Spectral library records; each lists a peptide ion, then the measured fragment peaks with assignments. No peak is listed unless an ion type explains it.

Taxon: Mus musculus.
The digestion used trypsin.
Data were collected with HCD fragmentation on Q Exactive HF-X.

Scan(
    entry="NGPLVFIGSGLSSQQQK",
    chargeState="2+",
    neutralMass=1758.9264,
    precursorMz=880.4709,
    msms=[
    (129.102,21,"y(1)-18"),
    (147.113,8,"y(1)"),
    (155.081,10,"GP internal"),
    (183.149,21,"PL-28 internal"),
    (211.144,24,"PL internal"),
    (252.098,21,"b(3)-17"),
    (258.145,6,"y(2)-17"),
    (268.165,13,"GPL internal"),
    (269.124,43,"b(3)"),
    (310.213,13,"PLV internal"),
    (354.214,29,"a(4)"),
    (365.181,44,"b(4)-17"),
    (382.208,29,"b(4)"),
    (403.231,9,"y(3)"),
    (453.282,13,"a(5)"),
    (464.251,33,"b(5)-17"),
    (481.277,19,"b(5)"),
    (514.266,6,"y(4)-17"),
    (531.287,8,"y(4)"),
    (611.319,18,"b(6)-17"),
    (618.319,17,"y(5)"),
    (628.345,9,"b(6)"),
    (705.352,25,"y(6)"),
    (818.437,7,"y(7)"),
    (875.456,21,"y(8)"),
    (945.463,3,"y(9)-17"),
    (962.488,20,"y(9)"),
    (1001.496,6,"y(10)-18"),
    (1002.489,8,"y(10)-17"),
    (1019.510,100,"y(10)"),
    (1115.574,4,"y(11)-17"),
    (1132.595,49,"y(11)"),
    (1261.645,5,"y(12)-18"),
    (1262.648,6,"y(12)-17"),
    (1279.664,84,"y(12)"),
    (1361.701,2,"y(13)-17"),
    (1378.730,17,"y(13)"),
    (1491.814,3,"y(14)")
]
)
Probability correct: 99%

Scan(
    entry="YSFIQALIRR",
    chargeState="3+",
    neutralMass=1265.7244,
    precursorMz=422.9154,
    msms=[
    (120.081,24,"imm. F"),
    (136.076,100,"imm. Y"),
    (175.119,18,"y(1)"),
    (207.113,9,"SF-28 internal"),
    (223.107,16,"a(2)"),
    (235.108,7,"SF internal"),
    (378.743,7,"y(6)^2"),
    (435.288,14,"y(7)^2"),
    (508.821,28,"y(8)^2"),
    (552.337,38,"y(9)^2"),
    (611.393,5,"y(5)-17"),
    (628.431,3,"y(5)"),
    (739.453,7,"y(6)-17"),
    (756.486,3,"y(6)"),
    (852.536,2,"y(7)-17")
]
)
Probability correct: 99%

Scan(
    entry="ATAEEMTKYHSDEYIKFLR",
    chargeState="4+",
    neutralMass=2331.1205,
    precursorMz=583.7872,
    msms=[
    (173.092,100,"b(2)"),
    (175.119,45,"y(1)"),
    (226.119,29,"b(3)-18"),
    (330.130,21,"AEE internal"),
    (435.271,42,"y(3)"),
    (484.780,16,"y(7)^2"),
    (563.367,65,"y(4)"),
    (654.334,61,"y(10)^2"),
    (720.685,50,"y(17)^3"),
    (839.515,21,"y(6)"),
    (850.447,42,"y(13)^2"),
    (915.962,28,"y(14)^2"),
    (980.487,28,"y(15)^2"),
    (1036.495,11,"y(16)-17^2"),
    (1083.585,15,"y(8)"),
    (1170.613,35,"y(9)"),
    (1307.669,16,"y(10)"),
    (1470.723,8,"y(11)")
]
)
Probability correct: 99%

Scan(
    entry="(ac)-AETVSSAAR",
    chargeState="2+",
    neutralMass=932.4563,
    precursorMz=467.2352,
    msms=[
    (72.081,28,"imm. V"),
    (84.045,10,"imm. E-18"),
    (86.060,8,"a(1)"),
    (102.055,39,"imm. E"),
    (114.055,30,"b(1)"),
    (173.129,24,"TV-28 internal"),
    (175.119,42,"y(1)"),
    (201.123,12,"TV internal"),
    (243.097,25,"b(2)"),
    (246.156,25,"y(2)"),
    (317.192,7,"y(3)"),
    (326.134,51,"b(3)-18"),
    (344.146,13,"b(3)"),
    (404.225,18,"y(4)"),
    (425.202,9,"b(4)-18"),
    (491.257,100,"y(5)"),
    (590.325,28,"y(6)"),
    (691.371,20,"y(7)"),
    (802.400,3,"y(8)-18")
]
)
Probability correct: 99%